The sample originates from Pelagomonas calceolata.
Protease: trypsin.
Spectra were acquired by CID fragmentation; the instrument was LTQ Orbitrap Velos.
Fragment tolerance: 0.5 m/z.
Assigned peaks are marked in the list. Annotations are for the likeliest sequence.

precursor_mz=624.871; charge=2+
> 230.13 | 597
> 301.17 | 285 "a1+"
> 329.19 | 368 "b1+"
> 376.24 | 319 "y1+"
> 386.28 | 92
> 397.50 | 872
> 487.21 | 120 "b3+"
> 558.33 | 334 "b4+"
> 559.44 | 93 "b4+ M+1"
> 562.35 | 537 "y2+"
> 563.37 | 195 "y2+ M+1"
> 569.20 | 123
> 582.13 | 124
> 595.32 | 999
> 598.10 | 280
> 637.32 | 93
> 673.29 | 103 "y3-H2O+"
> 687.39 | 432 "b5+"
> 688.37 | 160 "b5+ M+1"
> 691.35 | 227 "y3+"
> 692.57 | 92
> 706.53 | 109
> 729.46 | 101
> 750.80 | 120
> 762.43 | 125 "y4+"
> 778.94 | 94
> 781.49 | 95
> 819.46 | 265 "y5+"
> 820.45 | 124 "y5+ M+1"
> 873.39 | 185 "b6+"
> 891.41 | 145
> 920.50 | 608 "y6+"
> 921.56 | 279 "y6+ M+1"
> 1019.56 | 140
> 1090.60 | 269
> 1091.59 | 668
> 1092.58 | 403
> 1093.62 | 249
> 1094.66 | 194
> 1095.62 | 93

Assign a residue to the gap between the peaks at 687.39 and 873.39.
The residue mass of tryptophan (W) is 186.08, which matches the gap of 186.00.

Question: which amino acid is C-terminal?
Lysine, symbol K.

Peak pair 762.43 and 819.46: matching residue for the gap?
The residue matching the gap of 57.03 is glycine (G), residue mass 57.02.

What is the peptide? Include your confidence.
{"[TMT6plex]-VTGAEWK[TMT6plex]": "99%"}

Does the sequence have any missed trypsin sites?
No missed cleavages.

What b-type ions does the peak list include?
b1, b3, b4, b5 and b6.